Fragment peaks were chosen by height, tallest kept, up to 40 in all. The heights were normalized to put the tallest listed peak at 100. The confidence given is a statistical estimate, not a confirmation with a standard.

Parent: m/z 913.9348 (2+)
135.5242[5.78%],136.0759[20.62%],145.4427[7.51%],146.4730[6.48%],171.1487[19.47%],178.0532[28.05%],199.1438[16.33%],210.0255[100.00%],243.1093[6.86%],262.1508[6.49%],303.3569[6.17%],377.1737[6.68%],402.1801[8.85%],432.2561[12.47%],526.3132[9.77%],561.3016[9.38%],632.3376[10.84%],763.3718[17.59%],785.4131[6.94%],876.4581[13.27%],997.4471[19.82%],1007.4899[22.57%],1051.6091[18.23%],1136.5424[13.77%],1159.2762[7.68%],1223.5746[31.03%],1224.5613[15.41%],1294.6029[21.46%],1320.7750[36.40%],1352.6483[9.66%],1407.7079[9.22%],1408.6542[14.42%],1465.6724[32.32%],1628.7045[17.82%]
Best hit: VVYGGGASEMLMAEAVSR - 90%
Mods: none
Formula: C77H127N21O26S2
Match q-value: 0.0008
Ion assignments: 136.0759 [imm Y], 171.1487 [a2], 199.1438 [b2], 243.1093 [int GGGA], 262.1508 [y2], 432.2561 [y4], 561.3016 [y5], 632.3376 [y6], 763.3718 [y7], 876.4581 [y8], 1007.4899 [y9], 1136.5424 [y10], 1223.5746 [y11], 1294.6029 [y12], 1408.6542 [y14], 1465.6724 [y15]

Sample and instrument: Proteolysis: trypsin. Acquisition details: instrument Q Exactive, fragmentation HCD.